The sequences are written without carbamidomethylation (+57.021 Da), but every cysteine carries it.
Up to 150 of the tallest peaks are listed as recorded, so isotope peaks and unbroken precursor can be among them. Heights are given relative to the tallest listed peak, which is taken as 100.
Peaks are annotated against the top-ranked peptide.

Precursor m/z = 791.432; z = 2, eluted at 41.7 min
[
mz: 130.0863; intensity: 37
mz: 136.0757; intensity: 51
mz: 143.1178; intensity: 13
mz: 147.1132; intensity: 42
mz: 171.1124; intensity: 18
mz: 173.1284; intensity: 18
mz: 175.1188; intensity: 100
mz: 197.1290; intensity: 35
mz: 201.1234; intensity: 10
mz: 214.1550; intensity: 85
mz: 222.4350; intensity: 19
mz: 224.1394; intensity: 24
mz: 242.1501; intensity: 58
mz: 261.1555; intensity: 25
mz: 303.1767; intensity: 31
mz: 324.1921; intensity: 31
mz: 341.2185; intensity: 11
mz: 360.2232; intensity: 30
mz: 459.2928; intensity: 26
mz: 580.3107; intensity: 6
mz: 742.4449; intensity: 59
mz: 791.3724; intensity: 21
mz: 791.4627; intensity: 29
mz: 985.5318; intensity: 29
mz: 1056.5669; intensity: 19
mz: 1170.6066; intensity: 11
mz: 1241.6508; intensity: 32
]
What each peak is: 147.1132 (y1); 261.1555 (y2); 360.2232 (y3); 459.2928 (y4); 742.4449 (y7); 985.5318 (y10); 1056.5669 (y11); 1170.6066 (y12); 1241.6508 (y13); 242.1501 (b2); 341.2185 (b3); 130.0863 (y1-17); 224.1394 (b2-18); 324.1921 (b3-17); 580.3107 (b6-17); 214.1550 (a2); 143.1178 (int(VA-28)); 171.1124 (int(VA))
Likeliest peptide: QIVANAGGEPSVVVNK, probability 0.99
Intensity explained: 64%
Bond coverage: 10 of 15
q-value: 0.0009
Precursor neutral mass: 1580.849 Da

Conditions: Digestion protease: trypsin. Source instrument: Q Exactive.